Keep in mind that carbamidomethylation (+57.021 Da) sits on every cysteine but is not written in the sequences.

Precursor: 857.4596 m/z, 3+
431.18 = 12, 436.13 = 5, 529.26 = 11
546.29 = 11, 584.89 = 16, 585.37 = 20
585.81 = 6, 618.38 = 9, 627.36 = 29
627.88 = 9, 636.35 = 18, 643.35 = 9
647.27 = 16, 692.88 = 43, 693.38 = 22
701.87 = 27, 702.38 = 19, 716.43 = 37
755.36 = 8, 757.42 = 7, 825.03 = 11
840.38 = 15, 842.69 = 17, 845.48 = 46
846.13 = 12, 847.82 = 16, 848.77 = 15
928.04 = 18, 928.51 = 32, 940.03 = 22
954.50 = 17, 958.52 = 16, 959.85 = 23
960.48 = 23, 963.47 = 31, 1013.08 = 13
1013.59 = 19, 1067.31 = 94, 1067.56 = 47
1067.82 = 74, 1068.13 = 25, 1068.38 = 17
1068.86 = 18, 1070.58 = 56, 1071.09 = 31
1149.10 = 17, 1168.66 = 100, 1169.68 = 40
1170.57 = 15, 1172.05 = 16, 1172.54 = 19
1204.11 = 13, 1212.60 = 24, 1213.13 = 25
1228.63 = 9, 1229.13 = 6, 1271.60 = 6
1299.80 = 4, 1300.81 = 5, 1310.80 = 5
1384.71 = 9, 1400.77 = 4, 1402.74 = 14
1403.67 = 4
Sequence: EYGQRPQVVLTMPILEGLDGVQK (secure, 99%)
Modified residues: none; Formula: C114H188N30O35S; Monoisotopic mass: 2569.3574 Da; Error: -0.2 ppm; Bond coverage: 9 of 22; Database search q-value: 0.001
Ions assigned: y4 = 431.18, b9(2+) or y5-17 = 529.26, y5 = 546.29, y11(2+) = 584.89, b11-18(2+) = 627.36, b11(2+) = 636.35, b12(2+) = 701.87, y7 = 716.43, y14(2+) = 757.42, y8 = 845.48, b16(2+) = 928.04, y9 or b8 = 958.52, b18(2+) = 1013.08, b19(2+) = 1070.58, b21(2+) = 1149.10, y11 = 1168.66, y11+i = 1169.68, b11 = 1271.60, y12 = 1299.80, b12-18 = 1384.71, y13 = 1400.77, b12 = 1402.74, b12+i = 1403.67

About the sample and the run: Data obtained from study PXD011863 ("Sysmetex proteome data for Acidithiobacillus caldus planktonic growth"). The sample analysed here came from Acidithiobacillus caldus. Sample conditions: material: planktonic cells. Proteolysis was carried out with trypsin. Tandem mass spectra were obtained on LTQ Orbitrap Elite. The fragment scans are low resolution (about ±0.5 m/z).